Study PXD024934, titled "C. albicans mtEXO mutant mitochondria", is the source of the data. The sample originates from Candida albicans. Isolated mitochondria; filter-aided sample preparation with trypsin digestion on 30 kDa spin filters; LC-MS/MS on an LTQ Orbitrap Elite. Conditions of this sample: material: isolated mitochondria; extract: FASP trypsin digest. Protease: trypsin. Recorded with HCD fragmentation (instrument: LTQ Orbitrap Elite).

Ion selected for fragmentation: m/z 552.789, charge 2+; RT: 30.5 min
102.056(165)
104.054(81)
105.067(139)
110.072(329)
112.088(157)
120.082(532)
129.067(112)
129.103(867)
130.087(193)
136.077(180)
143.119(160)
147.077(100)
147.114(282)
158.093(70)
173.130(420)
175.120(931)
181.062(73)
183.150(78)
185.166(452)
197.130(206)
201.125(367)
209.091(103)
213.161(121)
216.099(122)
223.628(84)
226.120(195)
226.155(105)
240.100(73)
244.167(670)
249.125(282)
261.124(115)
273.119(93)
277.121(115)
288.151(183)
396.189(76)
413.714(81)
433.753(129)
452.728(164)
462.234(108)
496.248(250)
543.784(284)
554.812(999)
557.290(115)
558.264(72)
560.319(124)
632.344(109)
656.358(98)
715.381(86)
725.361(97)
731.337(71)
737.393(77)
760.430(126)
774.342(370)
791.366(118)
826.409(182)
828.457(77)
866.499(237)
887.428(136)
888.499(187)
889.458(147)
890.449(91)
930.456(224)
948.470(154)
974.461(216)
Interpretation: LSISEERDR
Probability correct: 99%
Alternative assignments: none
Modifications: none
Chemical formula: C44H77N15O18
Monoisotopic mass: 1103.5571 Da
Explained intensity: 33%
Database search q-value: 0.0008
Peaks accounted for: 102.056: imm E; 112.088: imm R-NH3; 158.093: y1-NH3; 173.130: a2; 175.120: y1; 201.125: b2; 273.119: y2-NH3; 288.151: y4++; 396.189: y6++; 452.728: y7++; 496.248: y8++; 543.784: parent-H2O++; 557.290: y4-H2O; 558.264: y4-NH3; 774.342: y6-NH3; 791.366: y6; 887.428: y7-NH3; 930.456: b8; 974.461: y8-NH3